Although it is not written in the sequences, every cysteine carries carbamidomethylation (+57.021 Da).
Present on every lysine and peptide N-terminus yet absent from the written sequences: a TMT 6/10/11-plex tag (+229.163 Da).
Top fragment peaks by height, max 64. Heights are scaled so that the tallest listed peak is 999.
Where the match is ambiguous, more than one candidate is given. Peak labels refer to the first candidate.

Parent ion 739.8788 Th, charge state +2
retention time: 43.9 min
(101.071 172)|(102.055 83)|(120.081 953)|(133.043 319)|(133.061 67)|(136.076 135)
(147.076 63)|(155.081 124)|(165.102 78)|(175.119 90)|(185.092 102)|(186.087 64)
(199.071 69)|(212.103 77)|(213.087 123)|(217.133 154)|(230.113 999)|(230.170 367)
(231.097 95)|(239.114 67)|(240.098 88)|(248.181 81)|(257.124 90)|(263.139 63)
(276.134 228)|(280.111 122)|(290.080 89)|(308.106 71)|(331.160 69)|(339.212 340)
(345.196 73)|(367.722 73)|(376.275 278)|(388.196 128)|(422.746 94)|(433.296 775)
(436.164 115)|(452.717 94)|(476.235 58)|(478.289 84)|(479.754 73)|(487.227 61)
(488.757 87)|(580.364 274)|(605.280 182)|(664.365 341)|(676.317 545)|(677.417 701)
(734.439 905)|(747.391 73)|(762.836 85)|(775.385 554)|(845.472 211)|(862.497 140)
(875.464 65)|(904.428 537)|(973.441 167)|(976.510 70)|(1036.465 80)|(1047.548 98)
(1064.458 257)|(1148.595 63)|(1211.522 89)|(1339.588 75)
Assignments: 133.061 y1+ | 230.113 y2+ | 331.160 y3+ | 478.289 b2+ | 664.365 b3+ | 875.464 b5+ | 976.510 b6+ | 1047.548 b7+ | 1148.595 b8+ | 212.103 y2-H2O+ | 213.087 y2-NH3+ | 120.081 imm F | 230.170 whole tag
Peptide: FTWPNTATTPN
Est. probability: 0.99
Modifications: only the fixed ones | Monoisotopic mass: 1477.7404 Da | Mass error: +1.8 ppm | Measured neutral mass: 1477.743 Da

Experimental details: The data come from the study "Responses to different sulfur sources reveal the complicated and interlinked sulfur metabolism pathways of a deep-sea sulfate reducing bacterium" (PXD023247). The sample originates from Oceanidesulfovibrio marinus. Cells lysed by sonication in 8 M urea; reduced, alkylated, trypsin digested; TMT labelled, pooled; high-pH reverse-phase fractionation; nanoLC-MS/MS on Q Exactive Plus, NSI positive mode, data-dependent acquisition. Sample details: run type: fraction series; strain: CS1; material: cells. Digestion of the proteins employed trypsin. These are HCD spectra acquired on Q Exactive Plus.